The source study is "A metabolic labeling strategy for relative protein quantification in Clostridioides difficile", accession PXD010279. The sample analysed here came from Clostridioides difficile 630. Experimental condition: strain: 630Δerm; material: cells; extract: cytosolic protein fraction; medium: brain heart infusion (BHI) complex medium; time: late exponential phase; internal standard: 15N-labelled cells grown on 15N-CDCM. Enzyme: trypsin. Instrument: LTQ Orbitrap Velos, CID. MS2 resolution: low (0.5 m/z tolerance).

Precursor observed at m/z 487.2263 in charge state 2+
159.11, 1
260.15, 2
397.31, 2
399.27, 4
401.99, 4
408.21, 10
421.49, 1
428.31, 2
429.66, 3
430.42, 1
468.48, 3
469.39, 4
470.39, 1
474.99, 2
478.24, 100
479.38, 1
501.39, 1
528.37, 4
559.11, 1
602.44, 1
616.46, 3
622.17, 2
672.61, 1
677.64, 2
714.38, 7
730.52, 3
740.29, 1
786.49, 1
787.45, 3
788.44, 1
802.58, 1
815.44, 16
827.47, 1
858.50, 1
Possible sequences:
#1 SATWMYSK (99%)
Elemental formula: C44H64N10O13S | Monoisotopic mass: 972.4375 Da | Precursor mass error: +0.6 ppm | Bond coverage: 3 of 7 | Protein match: DUF6398 domain-containing protein (CD630_22580, Q185D3) | Position in protein: 257-264 | Organism: Clostridioides difficile | Precursor neutral mass: 972.438 Da | Order not fixed by the main ion series: S1-A2, M5-K8
Fragment annotation: 399.27: y(6)-18^2 | 408.21: y(6)^2 | 478.24: precursor-18^2 | 528.37: y(4) | 714.38: y(5) | 815.44: y(6)